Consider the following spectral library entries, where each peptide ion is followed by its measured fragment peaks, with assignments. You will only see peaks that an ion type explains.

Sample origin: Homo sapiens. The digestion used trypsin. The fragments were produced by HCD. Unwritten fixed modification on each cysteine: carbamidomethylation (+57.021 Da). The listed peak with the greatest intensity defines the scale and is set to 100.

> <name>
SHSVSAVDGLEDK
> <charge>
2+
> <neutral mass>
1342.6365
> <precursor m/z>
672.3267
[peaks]
102.05 | 2 Imm-E; 110.07 | 19 Imm-H; 129.10 | 31 y1-H2O; 130.09 | 13 y1-NH3; 131.08 | 4 SA-CO internal; 141.07 | 4 SA-H2O internal
147.11 | 23 y1; 159.08 | 9 SA internal; 197.10 | 13 a2; 207.09 | 6 b2-H2O; 225.10 | 100 b2; 258.14 | 2 VSA internal
262.14 | 12 y2; 285.13 | 5 b6²⁺; 294.12 | 16 b3-H2O; 312.13 | 29 b3; 373.17 | 6 y3-H2O; 391.18 | 6 y3
393.18 | 11 b4-H2O; 411.20 | 2 b4; 415.18 | 2 DGLE internal; 498.23 | 5 b5; 541.27 | 2 a6; 551.26 | 2 b6-H2O
561.29 | 22 y5; 569.27 | 3 b6; 619.80 | 2 y12-H2O²⁺; 620.30 | 5 y12-NH3²⁺; 628.81 | 6 y12²⁺; 640.34 | 5 a7
650.33 | 2 b7-H2O; 663.32 | 22 precursor-H2O²⁺; 668.33 | 2 b7; 676.31 | 10 y6; 775.38 | 5 y7; 783.35 | 2 b8
846.41 | 7 y8; 933.45 | 21 y9; 953.46 | 2 b10; 1032.52 | 16 y10; 1101.53 | 6 y11-H2O; 1119.55 | 37 y11
Confidence: 99%

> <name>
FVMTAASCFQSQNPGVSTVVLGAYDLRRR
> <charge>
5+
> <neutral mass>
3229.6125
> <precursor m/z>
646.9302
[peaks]
230.11 | 3 AAS internal; 233.10 | 3 MT internal; 244.13 | 6 TAA internal; 244.16 | 4 y3²⁺; 247.14 | 50 b2; 248.07 | 7 SC internal
254.15 | 7 PGV internal; 270.14 | 5 VST-H2O internal; 276.13 | 5 FQ internal; 286.12 | 5 MTA-H2O internal; 288.15 | 6 VST internal; 300.70 | 21 y4²⁺
304.13 | 7 MTA internal; 330.14 | 4 SQN internal; 341.18 | 4 PGVS internal; 375.16 | 5 MTAA internal; 479.23 | 4 b4; 495.27 | 4 y8-NH3²⁺
503.78 | 48 y8²⁺; 532.25 | 7 b5-H2O; 550.26 | 8 b5; 551.31 | 7 y9-H2O²⁺; 560.32 | 45 y9²⁺; 587.00 | 22 y16³⁺
600.85 | 18 y10-H2O²⁺; 601.35 | 20 y10-NH3²⁺; 603.29 | 6 b6-H2O; 609.85 | 74 y10²⁺; 621.31 | 15 b6; 650.87 | 7 y11-NH3²⁺
659.39 | 44 y11²⁺; 701.40 | 5 y12-NH3²⁺; 709.90 | 36 y12²⁺; 744.42 | 29 y13-H2O²⁺; 744.91 | 39 y13-NH3²⁺; 753.42 | 100 y13²⁺
793.96 | 7 y14-H2O²⁺; 794.45 | 9 y14-NH3²⁺; 802.95 | 9 y14²⁺; 822.47 | 9 y15-H2O²⁺; 822.97 | 19 y15-NH3²⁺; 831.48 | 35 y15²⁺
870.98 | 26 y16-H2O²⁺; 871.48 | 39 y16-NH3²⁺; 880.00 | 92 y16²⁺; 928.01 | 6 y17-H2O²⁺; 937.02 | 27 y17²⁺
Confidence: 99%